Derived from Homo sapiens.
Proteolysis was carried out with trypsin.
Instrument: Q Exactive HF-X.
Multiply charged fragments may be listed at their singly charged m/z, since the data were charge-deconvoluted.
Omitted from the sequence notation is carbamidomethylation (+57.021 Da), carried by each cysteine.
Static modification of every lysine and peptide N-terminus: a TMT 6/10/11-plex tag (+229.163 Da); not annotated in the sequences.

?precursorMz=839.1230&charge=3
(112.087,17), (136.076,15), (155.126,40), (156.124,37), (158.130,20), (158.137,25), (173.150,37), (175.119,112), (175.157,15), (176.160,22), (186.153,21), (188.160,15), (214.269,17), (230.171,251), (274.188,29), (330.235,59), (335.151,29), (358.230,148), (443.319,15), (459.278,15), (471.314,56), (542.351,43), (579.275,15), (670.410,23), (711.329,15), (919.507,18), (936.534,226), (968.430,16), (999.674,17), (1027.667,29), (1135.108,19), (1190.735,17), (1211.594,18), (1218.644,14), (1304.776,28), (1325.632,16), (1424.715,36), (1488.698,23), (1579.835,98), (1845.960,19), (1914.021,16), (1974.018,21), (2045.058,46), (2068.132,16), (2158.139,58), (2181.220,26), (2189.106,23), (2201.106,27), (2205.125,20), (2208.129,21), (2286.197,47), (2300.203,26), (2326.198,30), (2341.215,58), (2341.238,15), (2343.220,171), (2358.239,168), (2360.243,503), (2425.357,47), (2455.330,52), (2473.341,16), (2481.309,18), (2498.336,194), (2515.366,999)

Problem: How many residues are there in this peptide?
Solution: Number of residues: 14.

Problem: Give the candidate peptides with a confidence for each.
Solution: QLAQKYNCDKMICR
Confidence: very strong, 99%

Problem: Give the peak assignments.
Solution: {"112.087": "imm R-NH3", "136.076": "imm Y", "175.119": "y1", "230.171": "whole tag", "330.235": "a1", "335.151": "y2", "358.230": "b1", "443.319": "a2", "471.314": "b2", "542.351": "b3", "579.275": "y4", "670.410": "b4", "919.507": "y5-NH3", "936.534": "y5", "999.674": "a5", "1027.667": "b5", "1190.735": "b6", "1211.594": "y7", "1304.776": "b7", "1325.632": "y8", "1488.698": "y9", "1579.835": "b9", "1845.960": "y10", "1974.018": "y11", "2045.058": "y12", "2068.132": "b11", "2158.139": "y13", "2181.220": "b12", "2341.238": "b13", "2515.366": "precursor"}

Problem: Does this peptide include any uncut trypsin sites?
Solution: The chain stayed uncut after K5 and K10, which makes 2.

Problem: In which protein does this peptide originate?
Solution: Ubiquitin-ribosomal protein eL40 fusion protein (UBA52, P62987), residues 84 to 97.

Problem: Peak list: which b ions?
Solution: b1, b2, b3, b4, b5, b6, b7, b9, b11, b12 and b13.

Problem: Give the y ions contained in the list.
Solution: y1, y2, y4, y5, y7, y8, y9, y10, y11, y12 and y13.